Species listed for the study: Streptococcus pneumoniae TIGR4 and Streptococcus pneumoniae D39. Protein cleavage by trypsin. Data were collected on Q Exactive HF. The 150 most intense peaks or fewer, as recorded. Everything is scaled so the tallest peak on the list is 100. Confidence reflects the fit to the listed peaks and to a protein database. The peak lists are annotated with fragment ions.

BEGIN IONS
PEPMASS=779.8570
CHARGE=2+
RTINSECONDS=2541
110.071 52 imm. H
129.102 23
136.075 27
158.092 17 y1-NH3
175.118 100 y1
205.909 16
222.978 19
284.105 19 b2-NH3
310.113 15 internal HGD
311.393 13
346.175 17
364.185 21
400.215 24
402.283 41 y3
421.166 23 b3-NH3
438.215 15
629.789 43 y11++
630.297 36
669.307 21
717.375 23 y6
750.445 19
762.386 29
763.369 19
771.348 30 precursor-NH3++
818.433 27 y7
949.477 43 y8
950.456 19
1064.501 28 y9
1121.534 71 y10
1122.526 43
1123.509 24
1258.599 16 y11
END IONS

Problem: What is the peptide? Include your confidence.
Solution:
1) WNHGDMTAEDVKR | confident

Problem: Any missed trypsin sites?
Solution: The enzyme failed to cut after K12, giving a count of 1.

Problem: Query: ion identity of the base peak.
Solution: m/z 175.118 is due to y1, that is, the last residue (R), charge 1+.

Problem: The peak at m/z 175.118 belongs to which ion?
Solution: The identity of the m/z 175.118 peak is y1: the last residue (R), charge 1+.